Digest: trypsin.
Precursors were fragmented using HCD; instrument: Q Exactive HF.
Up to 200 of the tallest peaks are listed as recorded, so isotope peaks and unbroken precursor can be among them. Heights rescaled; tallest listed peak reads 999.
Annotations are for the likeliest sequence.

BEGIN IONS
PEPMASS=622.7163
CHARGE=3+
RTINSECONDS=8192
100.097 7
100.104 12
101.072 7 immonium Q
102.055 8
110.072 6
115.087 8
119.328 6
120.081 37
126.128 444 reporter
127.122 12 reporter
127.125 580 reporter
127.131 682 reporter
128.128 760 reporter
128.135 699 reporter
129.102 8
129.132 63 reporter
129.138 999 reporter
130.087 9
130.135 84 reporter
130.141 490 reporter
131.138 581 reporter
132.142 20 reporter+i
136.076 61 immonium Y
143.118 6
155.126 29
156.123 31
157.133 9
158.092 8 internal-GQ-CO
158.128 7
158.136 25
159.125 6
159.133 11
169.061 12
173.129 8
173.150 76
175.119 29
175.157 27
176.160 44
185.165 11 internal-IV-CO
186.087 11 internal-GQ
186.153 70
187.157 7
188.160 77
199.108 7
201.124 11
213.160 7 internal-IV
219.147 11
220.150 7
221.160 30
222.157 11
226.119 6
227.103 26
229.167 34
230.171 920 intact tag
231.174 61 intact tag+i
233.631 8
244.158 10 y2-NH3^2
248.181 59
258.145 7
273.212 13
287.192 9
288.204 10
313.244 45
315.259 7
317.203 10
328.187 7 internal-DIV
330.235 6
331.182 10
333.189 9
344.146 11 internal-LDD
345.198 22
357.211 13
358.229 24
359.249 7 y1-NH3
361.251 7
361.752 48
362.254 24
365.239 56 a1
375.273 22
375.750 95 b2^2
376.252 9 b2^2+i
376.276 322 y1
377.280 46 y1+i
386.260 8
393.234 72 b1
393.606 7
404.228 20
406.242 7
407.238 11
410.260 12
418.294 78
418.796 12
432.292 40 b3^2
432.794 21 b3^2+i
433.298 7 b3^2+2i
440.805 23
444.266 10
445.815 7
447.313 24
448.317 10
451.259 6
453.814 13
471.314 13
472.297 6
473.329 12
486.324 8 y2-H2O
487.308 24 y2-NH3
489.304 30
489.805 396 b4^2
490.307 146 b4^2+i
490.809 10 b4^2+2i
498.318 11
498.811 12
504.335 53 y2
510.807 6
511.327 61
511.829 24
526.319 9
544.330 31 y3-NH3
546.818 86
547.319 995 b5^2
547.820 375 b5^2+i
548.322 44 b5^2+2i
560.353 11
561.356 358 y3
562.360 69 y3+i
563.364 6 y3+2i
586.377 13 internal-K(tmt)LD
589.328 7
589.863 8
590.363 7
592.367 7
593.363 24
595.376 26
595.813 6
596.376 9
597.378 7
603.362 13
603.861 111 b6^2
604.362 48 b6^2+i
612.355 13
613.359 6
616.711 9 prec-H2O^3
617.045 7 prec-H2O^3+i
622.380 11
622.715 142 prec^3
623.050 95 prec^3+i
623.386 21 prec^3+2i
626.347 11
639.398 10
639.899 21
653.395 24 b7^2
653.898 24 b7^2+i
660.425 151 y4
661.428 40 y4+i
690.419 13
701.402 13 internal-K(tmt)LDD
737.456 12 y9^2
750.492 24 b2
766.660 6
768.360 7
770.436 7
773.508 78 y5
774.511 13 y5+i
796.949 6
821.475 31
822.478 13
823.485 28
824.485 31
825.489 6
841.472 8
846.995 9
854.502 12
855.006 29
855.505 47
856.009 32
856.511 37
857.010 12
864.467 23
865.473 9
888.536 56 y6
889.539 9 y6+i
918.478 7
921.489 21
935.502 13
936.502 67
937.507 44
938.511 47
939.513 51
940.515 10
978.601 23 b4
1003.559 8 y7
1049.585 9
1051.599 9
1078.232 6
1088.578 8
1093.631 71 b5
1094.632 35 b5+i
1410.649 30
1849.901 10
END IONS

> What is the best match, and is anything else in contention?
1. (tmt)-YK(tmt)LDDIVGQK(tmt), very high

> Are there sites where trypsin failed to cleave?
1, on the C-terminal side of K2.